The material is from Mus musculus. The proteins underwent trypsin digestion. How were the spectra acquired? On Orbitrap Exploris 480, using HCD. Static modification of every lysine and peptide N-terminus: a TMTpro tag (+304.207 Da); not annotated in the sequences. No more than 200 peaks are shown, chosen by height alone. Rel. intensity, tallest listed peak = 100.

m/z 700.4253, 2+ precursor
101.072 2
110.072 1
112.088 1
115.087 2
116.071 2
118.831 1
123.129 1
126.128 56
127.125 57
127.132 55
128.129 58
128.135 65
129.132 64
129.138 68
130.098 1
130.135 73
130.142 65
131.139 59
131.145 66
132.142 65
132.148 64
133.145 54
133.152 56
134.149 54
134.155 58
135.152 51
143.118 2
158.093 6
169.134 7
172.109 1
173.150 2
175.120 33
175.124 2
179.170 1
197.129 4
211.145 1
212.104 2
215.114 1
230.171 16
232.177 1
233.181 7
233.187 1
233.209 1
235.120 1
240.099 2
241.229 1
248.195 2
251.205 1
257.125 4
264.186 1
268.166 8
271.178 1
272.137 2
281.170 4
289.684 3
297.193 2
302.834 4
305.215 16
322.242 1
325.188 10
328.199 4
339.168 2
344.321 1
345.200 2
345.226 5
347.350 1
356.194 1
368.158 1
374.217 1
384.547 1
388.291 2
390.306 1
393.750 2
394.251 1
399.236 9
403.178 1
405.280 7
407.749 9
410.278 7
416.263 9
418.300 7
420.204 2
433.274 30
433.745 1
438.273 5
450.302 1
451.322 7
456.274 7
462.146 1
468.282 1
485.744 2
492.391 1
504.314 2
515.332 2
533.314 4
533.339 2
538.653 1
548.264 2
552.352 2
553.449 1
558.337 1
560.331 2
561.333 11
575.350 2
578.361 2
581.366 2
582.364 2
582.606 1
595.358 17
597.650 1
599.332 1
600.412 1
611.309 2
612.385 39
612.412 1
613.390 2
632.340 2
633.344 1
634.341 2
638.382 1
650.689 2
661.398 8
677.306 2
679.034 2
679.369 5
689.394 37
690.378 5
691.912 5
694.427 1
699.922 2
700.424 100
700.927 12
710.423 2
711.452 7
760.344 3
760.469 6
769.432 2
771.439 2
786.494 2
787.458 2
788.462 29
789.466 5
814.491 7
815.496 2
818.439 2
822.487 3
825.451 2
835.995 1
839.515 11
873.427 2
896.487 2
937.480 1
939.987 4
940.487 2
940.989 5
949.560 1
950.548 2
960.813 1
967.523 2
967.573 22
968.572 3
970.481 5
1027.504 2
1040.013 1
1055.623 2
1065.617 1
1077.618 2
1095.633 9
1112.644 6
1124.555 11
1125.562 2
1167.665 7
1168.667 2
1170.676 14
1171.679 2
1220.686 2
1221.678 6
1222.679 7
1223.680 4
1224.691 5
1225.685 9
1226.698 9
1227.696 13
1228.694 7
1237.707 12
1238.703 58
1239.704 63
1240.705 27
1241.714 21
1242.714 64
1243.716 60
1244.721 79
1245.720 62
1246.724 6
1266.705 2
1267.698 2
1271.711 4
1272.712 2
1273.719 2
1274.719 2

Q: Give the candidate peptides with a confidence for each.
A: QQQVPVAGIR (prob. 0.99)

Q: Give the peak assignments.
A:
immonium Q 101.072
immonium R-NH3 112.088
tag reporter 126.128
tag reporter 127.125
tag reporter 127.132
tag reporter 128.129
tag reporter 128.135
tag reporter 129.132
tag reporter 129.138
tag reporter 130.135
tag reporter 130.142
tag reporter 131.139
tag reporter 131.145
tag reporter 132.142
tag reporter 132.148
tag reporter 133.145
tag reporter 133.152
tag reporter 134.149
tag reporter 134.155
tag reporter 135.152
y1-NH3 158.093
y1 175.120
int(PVA) 268.166
y2-NH3 271.178
intact tag 305.215
int(QVP) 325.188
y3-NH3 328.199
y3 345.226
int(QQV) 356.194
y4-NH3 399.236
a1 405.280
y4 416.263
b1 433.274
int(PVAGI) 438.273
y5 515.332
a2 533.339
b2 561.333
y6-NH3 595.358
y6 612.385
y6 isotope 613.390
a3 661.398
b3 689.394
p-NH3++ 691.912
y7-NH3 694.427
p++ 700.424
p++ isotope 700.927
y7 711.452
a4 760.469
b4-NH3 771.439
b4 788.462
b4 isotope 789.466
y8-NH3 822.487
y8 839.515
y9-NH3 950.548
y9 967.573
y9 isotope 968.572
b7 1055.623
b8 1112.644
Probable second peptide in the scan: QAADQMK, 2+, precursor 700.40. Ions: y1 451.322, b2 504.314, b3 575.350, y2 582.364, b4 690.378, y3 710.423, b5 818.439, y4 825.451, y5 896.487, y6 967.523